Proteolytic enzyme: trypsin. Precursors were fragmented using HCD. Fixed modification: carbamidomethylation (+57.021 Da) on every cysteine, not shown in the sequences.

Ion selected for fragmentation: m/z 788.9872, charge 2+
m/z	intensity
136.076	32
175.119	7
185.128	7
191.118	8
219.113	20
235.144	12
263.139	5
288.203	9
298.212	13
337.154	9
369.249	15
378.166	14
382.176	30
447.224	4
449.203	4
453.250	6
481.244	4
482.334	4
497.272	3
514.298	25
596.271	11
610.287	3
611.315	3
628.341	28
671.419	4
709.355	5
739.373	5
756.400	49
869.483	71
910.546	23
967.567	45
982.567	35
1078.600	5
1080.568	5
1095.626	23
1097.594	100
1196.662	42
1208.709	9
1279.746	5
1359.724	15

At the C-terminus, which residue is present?
Arginine (R).

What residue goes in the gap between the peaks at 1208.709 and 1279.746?
Gap: 71.037 | Match: alanine (A) | Residue mass: 71.037

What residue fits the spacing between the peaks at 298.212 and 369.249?
The residue matching the gap of 71.037 is alanine (A), residue mass 71.037.

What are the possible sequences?
ALLALQGPAAVNVLAR
Match confidence: 90%

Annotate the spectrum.
967.567 = y10; 1095.626 = y11; 910.546 = y9; 369.249 = b4; 298.212 = b3; 1208.709 = y12; 175.119 = y1; 185.128 = b2; 1078.600 = y11-17; 1279.746 = y13; 671.419 = y6; 482.334 = b5

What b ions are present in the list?
b2, b3, b4 and b5.